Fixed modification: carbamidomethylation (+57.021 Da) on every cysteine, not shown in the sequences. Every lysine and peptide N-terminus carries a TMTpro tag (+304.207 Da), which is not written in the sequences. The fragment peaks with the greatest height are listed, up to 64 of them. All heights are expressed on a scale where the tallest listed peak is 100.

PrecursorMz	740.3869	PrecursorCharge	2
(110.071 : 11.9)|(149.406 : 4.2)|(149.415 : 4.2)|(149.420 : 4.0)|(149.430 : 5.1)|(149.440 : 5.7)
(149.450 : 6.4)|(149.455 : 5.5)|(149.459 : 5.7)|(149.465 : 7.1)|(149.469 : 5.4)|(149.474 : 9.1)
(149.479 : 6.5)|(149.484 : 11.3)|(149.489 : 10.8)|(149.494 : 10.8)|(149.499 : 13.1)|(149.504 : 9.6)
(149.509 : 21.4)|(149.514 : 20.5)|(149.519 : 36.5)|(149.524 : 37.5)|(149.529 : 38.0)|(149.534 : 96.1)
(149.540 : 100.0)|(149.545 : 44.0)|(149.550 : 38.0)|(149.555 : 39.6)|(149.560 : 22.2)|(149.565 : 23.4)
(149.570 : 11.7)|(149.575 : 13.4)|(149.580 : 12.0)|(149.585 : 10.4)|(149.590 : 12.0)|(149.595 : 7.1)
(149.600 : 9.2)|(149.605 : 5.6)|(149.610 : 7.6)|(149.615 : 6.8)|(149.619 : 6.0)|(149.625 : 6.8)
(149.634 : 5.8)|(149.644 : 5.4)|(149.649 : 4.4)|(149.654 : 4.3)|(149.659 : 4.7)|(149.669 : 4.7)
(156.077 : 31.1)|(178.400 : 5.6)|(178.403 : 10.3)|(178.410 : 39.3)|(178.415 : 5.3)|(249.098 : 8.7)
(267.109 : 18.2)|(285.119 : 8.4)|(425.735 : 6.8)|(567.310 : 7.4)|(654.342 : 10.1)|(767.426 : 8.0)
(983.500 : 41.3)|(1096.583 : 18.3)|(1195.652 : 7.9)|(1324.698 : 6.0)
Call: FDSLTDLVEH, confident
PTMs: only the fixed ones; Mass error: +1.0 ppm; Intensity explained: 16%; Neutral mass: 1478.759 Da
Marked peaks: 983.500: b6; 156.077: y1; 1096.583: b7; 267.109: y2-H2O; 110.071: imm(H); 654.342: b3; 285.119: y2; 767.426: b4; 1195.652: b8; 567.310: b2; 1324.698: b9

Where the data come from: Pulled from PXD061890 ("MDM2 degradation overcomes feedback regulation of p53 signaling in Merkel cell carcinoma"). organism=Homo sapiens. Proteolysis was carried out with trypsin. Peptides were fragmented with HCD and the spectra were recorded on Orbitrap Fusion Lumos.